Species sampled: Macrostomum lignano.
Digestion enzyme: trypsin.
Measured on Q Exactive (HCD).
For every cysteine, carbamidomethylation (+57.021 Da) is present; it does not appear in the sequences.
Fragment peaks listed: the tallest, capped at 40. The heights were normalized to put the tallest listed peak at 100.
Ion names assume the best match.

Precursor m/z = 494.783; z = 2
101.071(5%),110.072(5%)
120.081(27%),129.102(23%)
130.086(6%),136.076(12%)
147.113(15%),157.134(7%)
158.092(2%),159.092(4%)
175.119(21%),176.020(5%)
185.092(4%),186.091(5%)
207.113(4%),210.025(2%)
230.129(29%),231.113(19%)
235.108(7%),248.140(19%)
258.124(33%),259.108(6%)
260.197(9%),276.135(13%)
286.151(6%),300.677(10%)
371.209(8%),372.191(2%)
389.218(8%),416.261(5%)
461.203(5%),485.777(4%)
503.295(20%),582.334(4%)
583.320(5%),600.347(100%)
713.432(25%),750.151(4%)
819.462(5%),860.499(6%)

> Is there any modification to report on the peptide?
No, none to report.

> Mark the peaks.
175.119 y1+; 416.261 y3+; 503.295 y4+; 600.347 y5+; 300.677 y5++; 713.432 y6+; 860.499 y7+; 276.135 b2+; 389.218 b3+; 158.092 y1-NH3+; 286.151 y2-NH3+; 582.334 y5-H2O+; 583.320 y5-NH3+; 258.124 b2-H2O+; 259.108 b2-NH3+; 371.209 b3-H2O+; 372.191 b3-NH3+; 101.071 a1+; 248.140 a2+; 485.777 precursor-H2O++; 185.092 int(PS); 120.081 immonium F

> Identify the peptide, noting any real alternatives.
QFLPSLQR
Est. probability: 99%

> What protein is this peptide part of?
TNase-like domain-containing protein (BOX15_Mlig010255g1, A0A267EPY9), residues 554 to 561 (other genes whose proteins hold it: 5).

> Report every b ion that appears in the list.
b2 and b3.